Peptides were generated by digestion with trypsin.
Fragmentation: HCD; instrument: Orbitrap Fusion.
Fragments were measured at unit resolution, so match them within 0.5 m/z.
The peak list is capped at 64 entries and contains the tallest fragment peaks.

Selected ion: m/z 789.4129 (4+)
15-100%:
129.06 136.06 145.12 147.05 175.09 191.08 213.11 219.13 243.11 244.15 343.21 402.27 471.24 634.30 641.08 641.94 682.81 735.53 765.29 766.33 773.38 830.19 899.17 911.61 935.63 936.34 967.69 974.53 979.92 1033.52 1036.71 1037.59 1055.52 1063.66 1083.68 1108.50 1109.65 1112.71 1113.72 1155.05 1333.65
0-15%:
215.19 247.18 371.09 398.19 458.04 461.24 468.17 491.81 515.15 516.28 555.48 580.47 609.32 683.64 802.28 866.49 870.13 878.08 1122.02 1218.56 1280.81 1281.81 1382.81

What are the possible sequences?
AFNQVEIKPEM(ox)IGHYLGEFSITYKPVK - very high

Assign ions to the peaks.
147.05 -> y1, 343.21 -> y3, 471.24 -> y4, 634.30 -> y5, 735.53 -> y6, 935.63 -> y8, 773.38 -> y13++, 870.13 -> y15++, 580.47 -> y15+++, 899.17 -> y23+++, 219.13 -> b2, 461.24 -> b4, 802.28 -> b7, 129.06 -> y1-H2O, 1333.65 -> b23-H2O++, 191.08 -> a2, 136.06 -> immonium Y

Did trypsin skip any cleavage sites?
Missed sites: 0.

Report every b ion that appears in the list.
b2, b4 and b7.

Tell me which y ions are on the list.
y1, y3, y4, y5, y6, y8, y13, y15 and y23.

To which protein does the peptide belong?
Small ribosomal subunit protein uS19 (rps15, P20342), residues 101 to 127; it is shared, with other genes numbering 1.